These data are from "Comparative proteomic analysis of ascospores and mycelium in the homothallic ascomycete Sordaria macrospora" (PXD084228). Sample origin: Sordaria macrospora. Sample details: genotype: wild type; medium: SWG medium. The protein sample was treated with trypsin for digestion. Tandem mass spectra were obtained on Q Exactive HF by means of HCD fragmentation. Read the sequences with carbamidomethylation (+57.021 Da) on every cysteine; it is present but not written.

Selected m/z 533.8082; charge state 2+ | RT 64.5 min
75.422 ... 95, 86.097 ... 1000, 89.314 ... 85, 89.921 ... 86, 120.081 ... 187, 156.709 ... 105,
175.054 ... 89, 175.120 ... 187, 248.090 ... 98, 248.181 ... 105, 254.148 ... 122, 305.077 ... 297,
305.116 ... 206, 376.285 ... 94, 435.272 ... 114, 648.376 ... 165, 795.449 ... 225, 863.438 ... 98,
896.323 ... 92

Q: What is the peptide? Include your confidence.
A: ASLFNVFLR
How sure: 99%

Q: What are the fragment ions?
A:
m/z 86.097: immonium L/I
m/z 795.449: y6
m/z 120.081: immonium F
m/z 175.120: y1
m/z 648.376: y5
m/z 254.148: b3-H2O
m/z 435.272: y3

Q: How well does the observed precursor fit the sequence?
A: With a calculated m/z of 533.8058, the error comes to +4.4 ppm.

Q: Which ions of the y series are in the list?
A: y1, y3, y5 and y6.

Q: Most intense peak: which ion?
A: At m/z 86.097 the ion is immonium L/I, which denotes the immonium ion of leucine or isoleucine.

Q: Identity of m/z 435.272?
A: The peak at m/z 435.272 is assigned to y3, which represents the last 3 residues (FLR), charge 1+.